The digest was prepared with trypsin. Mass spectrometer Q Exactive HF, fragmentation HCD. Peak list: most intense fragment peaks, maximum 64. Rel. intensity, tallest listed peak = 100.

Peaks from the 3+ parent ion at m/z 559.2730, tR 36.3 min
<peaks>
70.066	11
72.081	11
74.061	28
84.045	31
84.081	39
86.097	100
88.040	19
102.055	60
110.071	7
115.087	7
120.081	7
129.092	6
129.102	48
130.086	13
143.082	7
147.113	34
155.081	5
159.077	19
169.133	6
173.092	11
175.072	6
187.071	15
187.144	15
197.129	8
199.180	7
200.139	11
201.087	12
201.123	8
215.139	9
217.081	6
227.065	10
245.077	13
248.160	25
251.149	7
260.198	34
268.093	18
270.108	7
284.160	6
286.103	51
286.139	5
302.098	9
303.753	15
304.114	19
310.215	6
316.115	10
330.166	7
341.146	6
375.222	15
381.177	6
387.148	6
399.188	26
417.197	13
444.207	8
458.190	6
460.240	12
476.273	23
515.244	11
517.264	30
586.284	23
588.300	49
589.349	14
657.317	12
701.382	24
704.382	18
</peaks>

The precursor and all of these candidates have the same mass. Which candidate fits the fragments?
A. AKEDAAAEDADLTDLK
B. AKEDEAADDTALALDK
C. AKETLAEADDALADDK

AKEDAAAEDADLTDLK, listed as A. Count the b and y ions that match: 12 for A, 5 for B and 3 for C.

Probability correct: 99%
Fragment ions: y1^2 = 74.061, Imm-E-H2O = 84.045, Imm-K-NH3 = 84.081, Imm-L/I = 86.097, Imm-D = 88.040, Imm-E = 102.055, y1-H2O = 129.102, y1-NH3 = 130.086, y1 = 147.113, b2 = 200.139, y2 = 260.198, int. DAD = 302.098, int. EDA = 316.115, int. DLT = 330.166, y3 = 375.222, int. EDAA = 387.148, b4 = 444.207, y4 = 476.273, b5 = 515.244, b6 = 586.284, y5 = 589.349, b7 = 657.317, y6 = 704.382